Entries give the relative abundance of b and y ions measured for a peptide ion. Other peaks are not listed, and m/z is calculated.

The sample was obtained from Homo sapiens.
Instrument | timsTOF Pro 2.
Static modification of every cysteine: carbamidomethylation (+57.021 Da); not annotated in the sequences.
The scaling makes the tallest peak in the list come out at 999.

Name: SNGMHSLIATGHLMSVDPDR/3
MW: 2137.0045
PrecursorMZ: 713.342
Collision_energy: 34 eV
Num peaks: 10
387.199 532 y3
601.294 962 y5
688.326 503 y6
727.319 635 b7
818.900 846 b16^2+
819.367 999 y7
874.941 839 y16^2+
876.414 605 b17^2+
932.451 576 y8
1319.652 605 b13

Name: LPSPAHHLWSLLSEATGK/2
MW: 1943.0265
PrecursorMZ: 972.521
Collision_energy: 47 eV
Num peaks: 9
376.219 778 y4
505.262 396 y5
592.294 429 y6
603.325 530 b6
705.378 999 y7
740.384 469 b7
818.462 637 y8
905.494 617 y9
1126.579 684 b10

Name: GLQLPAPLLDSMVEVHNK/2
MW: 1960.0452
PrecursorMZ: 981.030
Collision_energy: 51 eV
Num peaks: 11
299.171 672 b3
398.215 557 y3
509.308 454 b5
626.326 999 y5
725.394 490 y6
790.482 388 b8
856.435 502 y7
943.467 363 y8
1058.494 412 y9
1171.578 345 y10
1549.804 424 y14

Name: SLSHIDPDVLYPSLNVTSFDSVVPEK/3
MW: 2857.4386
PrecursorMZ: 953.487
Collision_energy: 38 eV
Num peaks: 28
373.208 999 y3
425.214 379 b4
472.277 407 y4
482.740 363 b9^2+
538.298 999 b5
539.282 474 b10^2+
620.814 529 b11^2+
653.325 731 b6
761.393 592 y14^2+
773.404 478 y7
809.920 818 y15^2+
826.420 430 b15^2+
865.405 525 b8
875.954 407 b16^2+
891.451 509 y16^2+
920.472 549 y8
926.478 498 b17^2+
964.473 470 b9
1007.504 308 y9
1077.557 612 b10
1108.552 462 y10
1207.620 340 y11
1240.621 348 b11
1243.626 265 b23^2+
1321.663 257 y12
1424.706 296 b13
1521.780 221 y14
1537.790 162 b14

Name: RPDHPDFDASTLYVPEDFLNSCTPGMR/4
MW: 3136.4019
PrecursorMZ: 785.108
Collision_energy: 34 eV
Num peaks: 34
369.188 294 b3
404.676 412 y7^2+
460.234 530 y4
490.715 687 b8^2+
506.247 351 b4
518.239 321 y9^2+
526.233 893 b9^2+
561.281 27 y5
569.749 421 b10^2+
603.300 100 b5
620.273 584 b11^2+
676.815 999 b12^2+
718.327 270 b6
721.312 288 y6
758.347 820 b13^2+
762.334 363 y13^2+
807.881 690 b14^2+
808.344 542 y7
811.869 281 y14^2+
865.395 266 b7
920.929 215 b16^2+
922.387 554 y8
978.442 306 b17^2+
980.422 130 b8
1035.471 412 y9
1051.459 276 b9
1051.976 239 b18^2+
1165.540 291 b20^2+
1182.539 251 y10
1209.056 297 b21^2+
1239.539 327 b11
1297.566 497 y11
1352.623 206 b12
1523.662 379 y13

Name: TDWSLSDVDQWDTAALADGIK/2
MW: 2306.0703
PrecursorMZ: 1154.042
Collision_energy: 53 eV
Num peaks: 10
403.161 581 b3
432.245 506 y4
616.366 185 y6
687.404 999 y7
758.441 370 y8
859.488 335 y9
974.515 157 y10
1160.595 759 y11
1403.680 349 y13
1617.776 349 y15

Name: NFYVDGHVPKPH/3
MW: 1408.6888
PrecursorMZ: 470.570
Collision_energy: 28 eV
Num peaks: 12
253.130 469 y2
381.224 448 y3
386.217 460 y7^2+
425.182 498 b3
443.730 240 y8^2+
478.277 999 y4
493.264 899 y9^2+
574.796 485 y10^2+
577.346 406 y5
639.277 236 b5
771.426 216 y7
886.453 133 y8

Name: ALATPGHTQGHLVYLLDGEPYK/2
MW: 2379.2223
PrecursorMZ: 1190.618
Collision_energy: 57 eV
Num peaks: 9
407.229 999 y3
511.287 778 b6
593.293 919 y5
648.346 645 b7
708.320 80 y6
934.488 672 y8
1097.551 486 y9
1196.620 513 y10
1309.704 619 y11

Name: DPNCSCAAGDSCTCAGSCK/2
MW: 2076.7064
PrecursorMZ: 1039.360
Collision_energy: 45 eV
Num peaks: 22
307.143 654 y2
394.175 728 y3
451.197 999 y4
487.161 290 b4
522.234 378 y5
574.193 378 b5
682.265 723 y6
734.223 373 b6
783.312 42 y7
805.260 350 b7
876.297 392 b8
933.319 303 b9
943.343 490 y8
1030.375 303 y9
1135.378 219 b11
1145.402 514 y10
1202.423 411 y11
1273.461 191 y12
1295.409 135 b12
1344.498 448 y13
1504.528 294 y14
1627.524 294 b15

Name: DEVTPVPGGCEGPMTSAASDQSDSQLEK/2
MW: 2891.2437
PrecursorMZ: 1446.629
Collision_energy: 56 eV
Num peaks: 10
445.193 999 b4
542.246 873 b5
604.330 774 y5
641.314 873 b6
806.389 747 y7
934.448 837 y8
1136.507 675 y10
1198.505 567 b12
1278.581 324 y12
1466.661 531 y14

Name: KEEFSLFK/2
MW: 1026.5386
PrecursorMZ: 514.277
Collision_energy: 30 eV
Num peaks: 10
294.181 999 y2
387.187 553 b3
407.265 71 y3
494.297 687 y4
621.288 595 b5
641.366 517 y5
734.372 397 b6
770.408 815 y6
881.440 354 b7
899.451 517 y7

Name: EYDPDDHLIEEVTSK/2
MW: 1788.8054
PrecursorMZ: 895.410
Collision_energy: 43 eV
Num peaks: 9
434.261 663 y4
563.304 425 y5
692.346 999 y6
735.247 129 b6
805.430 470 y7
1055.573 282 y9
1098.474 104 b9
1227.516 267 b10
1356.559 396 b11

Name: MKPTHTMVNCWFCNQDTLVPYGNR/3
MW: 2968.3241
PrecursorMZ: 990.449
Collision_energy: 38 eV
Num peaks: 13
460.253 175 y8^2+
600.770 260 b10^2+
606.299 999 y5
705.368 162 y6
818.452 120 y7
919.500 240 y8
926.459 135 b8
965.422 239 y15^2+
1025.923 67 b16^2+
1076.447 135 b17^2+
1132.989 128 b18^2+
1182.523 192 b19^2+
1436.659 127 y12